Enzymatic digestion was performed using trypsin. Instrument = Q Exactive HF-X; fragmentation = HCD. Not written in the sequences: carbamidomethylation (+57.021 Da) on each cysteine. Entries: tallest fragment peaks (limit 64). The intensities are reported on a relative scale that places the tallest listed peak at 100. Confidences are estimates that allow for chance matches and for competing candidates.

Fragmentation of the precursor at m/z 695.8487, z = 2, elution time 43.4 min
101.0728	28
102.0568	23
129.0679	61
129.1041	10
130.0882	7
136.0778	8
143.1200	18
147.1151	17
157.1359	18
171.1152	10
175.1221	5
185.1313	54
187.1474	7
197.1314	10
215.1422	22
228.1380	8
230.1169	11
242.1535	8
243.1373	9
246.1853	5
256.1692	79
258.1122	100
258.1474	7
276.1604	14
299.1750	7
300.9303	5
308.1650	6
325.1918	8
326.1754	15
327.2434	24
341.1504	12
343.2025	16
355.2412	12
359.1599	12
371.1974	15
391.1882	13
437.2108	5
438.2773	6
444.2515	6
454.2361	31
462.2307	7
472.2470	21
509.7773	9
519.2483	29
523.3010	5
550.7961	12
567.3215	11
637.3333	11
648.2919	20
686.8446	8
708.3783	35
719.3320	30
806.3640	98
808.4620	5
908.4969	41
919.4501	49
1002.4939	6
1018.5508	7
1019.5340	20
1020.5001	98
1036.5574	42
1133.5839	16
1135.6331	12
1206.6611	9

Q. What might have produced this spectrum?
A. GAEITISAEGADEK, 99%

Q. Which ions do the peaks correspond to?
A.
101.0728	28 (a2)
102.0568	23 (E immonium)
129.0679	61 (b2)
129.1041	10 (y1-18)
130.0882	7 (y1-17)
136.0778	8 (n/a)
143.1200	18 (n/a)
147.1151	17 (y1)
157.1359	18 (n/a)
171.1152	10 (n/a)
175.1221	5 (n/a)
185.1313	54 (n/a)
187.1474	7 (int IT-28)
197.1314	10 (int IT-18)
215.1422	22 (int IT)
228.1380	8 (n/a)
230.1169	11 (a3)
242.1535	8 (n/a)
243.1373	9 (int EI)
246.1853	5 (n/a)
256.1692	79 (n/a)
258.1122	100 (b3)
258.1474	7 (y2-18)
276.1604	14 (y2)
299.1750	7 (n/a)
300.9303	5 (n/a)
308.1650	6 (n/a)
325.1918	8 (n/a)
326.1754	15 (n/a)
327.2434	24 (n/a)
341.1504	12 (n/a)
343.2025	16 (a4)
355.2412	12 (n/a)
359.1599	12 (n/a)
371.1974	15 (b4)
391.1882	13 (y3)
437.2108	5 (n/a)
438.2773	6 (n/a)
444.2515	6 (a5)
454.2361	31 (b5-18)
462.2307	7 (y4)
472.2470	21 (b5)
509.7773	9 (n/a)
519.2483	29 (y5)
523.3010	5 (n/a)
550.7961	12 (n/a)
567.3215	11 (b6-18)
637.3333	11 (n/a)
648.2919	20 (y6)
686.8446	8 (precursor-18^2)
708.3783	35 (n/a)
719.3320	30 (y7)
806.3640	98 (y8)
808.4620	5 (n/a)
908.4969	41 (n/a)
919.4501	49 (y9)
1002.4939	6 (y10-18)
1018.5508	7 (n/a)
1019.5340	20 (n/a)
1020.5001	98 (y10)
1036.5574	42 (n/a)
1133.5839	16 (y11)
1135.6331	12 (n/a)
1206.6611	9 (n/a)

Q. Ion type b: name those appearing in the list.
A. b2, b3, b4 and b5.